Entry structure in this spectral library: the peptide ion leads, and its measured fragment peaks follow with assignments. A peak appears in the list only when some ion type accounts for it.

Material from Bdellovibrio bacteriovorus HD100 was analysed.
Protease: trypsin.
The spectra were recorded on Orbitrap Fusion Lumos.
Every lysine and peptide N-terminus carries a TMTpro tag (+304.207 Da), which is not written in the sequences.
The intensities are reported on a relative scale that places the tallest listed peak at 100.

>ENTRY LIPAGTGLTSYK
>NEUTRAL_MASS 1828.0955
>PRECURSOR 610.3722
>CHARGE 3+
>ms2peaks
914.5610	25.4 (b7)
857.5443	6.0 (b6)
802.4609	21.2 (y4)
756.4921	14.0 (b5)
701.4135	29.1 (y3)
699.4704	15.1 (b4)
614.3824	34.6 (y2)
531.3813	100.0 (b2)
503.3894	5.1 (a2)
451.3191	67.2 (y1)
418.2976	33.8 (b1)
305.2142	11.0 (intact tag)
226.1180	6.4 (PAG internal)
//
Posterior probability: 99%

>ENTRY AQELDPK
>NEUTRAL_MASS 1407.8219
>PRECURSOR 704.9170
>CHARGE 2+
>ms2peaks
1033.5781	2.4 (y6)
1016.5518	1.4 (y6-NH3)
905.5218	2.7 (y5)
861.4608	65.3 (b5)
844.4348	1.5 (b5-NH3)
776.4791	4.6 (y4)
746.4338	10.7 (b4)
718.4398	2.1 (a4)
696.4025	2.0 (p-NH3^2)
695.9119	1.8 (p-H2O^2)
663.3978	7.2 (y3)
645.3880	1.1 (y3-H2O)
633.3513	13.1 (b3)
605.3562	3.5 (a3)
548.3712	100.0 (y2)
504.3091	6.7 (b2)
451.3185	5.5 (y1)
376.2508	12.9 (b1)
348.2559	3.3 (a1)
305.2134	6.7 (intact tag)
//
Posterior probability: 99%

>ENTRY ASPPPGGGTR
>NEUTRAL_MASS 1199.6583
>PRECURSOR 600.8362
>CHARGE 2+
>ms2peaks
868.4819	5.0 (b7)
825.4194	61.0 (y9)
808.3965	5.3 (y9-NH3)
738.3882	100.0 (y8)
721.3618	46.6 (y8-NH3)
641.3358	22.8 (y7)
624.3087	32.0 (y7-NH3)
591.8313	10.8 (p-H2O^2)
544.2833	13.8 (y6)
527.2559	9.7 (y6-NH3)
463.2836	77.5 (b2)
445.2737	14.7 (b2-H2O)
435.2899	9.2 (a2)
376.2510	58.7 (b1)
348.2569	15.9 (a1)
305.2140	14.5 (intact tag)
//
Posterior probability: 99%